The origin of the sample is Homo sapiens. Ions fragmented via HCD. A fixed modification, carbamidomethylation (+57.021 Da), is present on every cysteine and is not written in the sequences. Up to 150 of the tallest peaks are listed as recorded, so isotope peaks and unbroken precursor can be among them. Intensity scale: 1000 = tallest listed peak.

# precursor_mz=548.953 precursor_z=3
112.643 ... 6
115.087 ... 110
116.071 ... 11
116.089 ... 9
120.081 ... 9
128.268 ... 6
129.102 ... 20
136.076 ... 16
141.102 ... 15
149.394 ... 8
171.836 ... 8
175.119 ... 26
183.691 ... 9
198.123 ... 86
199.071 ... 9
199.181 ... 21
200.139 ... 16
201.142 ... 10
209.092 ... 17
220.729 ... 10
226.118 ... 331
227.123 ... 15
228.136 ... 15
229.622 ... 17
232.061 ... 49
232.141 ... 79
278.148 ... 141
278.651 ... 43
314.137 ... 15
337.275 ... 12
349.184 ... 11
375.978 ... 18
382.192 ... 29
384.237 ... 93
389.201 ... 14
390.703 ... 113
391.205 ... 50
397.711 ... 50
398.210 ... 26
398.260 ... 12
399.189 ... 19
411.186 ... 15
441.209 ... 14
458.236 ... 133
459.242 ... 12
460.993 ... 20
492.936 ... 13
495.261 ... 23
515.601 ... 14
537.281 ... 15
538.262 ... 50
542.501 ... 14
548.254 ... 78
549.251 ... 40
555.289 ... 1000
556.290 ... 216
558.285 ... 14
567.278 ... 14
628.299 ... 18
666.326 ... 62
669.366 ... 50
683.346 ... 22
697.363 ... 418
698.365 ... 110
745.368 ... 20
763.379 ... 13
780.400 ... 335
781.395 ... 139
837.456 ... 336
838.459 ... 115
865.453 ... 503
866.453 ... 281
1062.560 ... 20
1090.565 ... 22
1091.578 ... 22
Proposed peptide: NLRPSEPAPQPPEGR
Conf.: 0.99
Modifications: none
Calculated mass: 1643.8380 Da
Matched intensity: 86%
Backbone bonds with an ion: 10 of 14
Organism: Homo sapiens
Residues the ladder does not order: N1-L2, P4-E6, P12-E13
Peak assignments:
175.12 → y1+ +R
232.14 → y2+ +G
458.24 → y4+ +PE
229.62 → y4++
555.29 → y5+ +P
278.15 → y5++
683.35 → y6+ +Q
780.40 → y7+ +P
390.70 → y7++
228.14 → b2+ +NL
384.24 → b3+ +R
697.36 → b6+ +PSE
349.18 → b6++
397.71 → b7++ +P
865.45 → b8+ +A
1090.57 → b10+ +PQ
441.21 → y4-NH3+
537.28 → y5-H2O+
538.26 → y5-NH3+
666.33 → y6-NH3+
763.38 → y7-NH3+
382.19 → y7-NH3++
389.20 → b7-NH3++
200.14 → a2+
669.37 → a6+
837.46 → a8+
198.12 → internal PQ-CO
226.12 → internal PQ
314.14 → internal PSE
411.19 → internal PSEP
227.12 → internal PQ M+1
278.65 → y5++ M+1
391.21 → y7++ M+1
398.21 → b7++ M+1
459.24 → y4+ M+1
556.29 → y5+ M+1
698.37 → b6+ M+1
838.46 → a8+ M+1
866.45 → b8+ M+1
1091.58 → b10+ M+1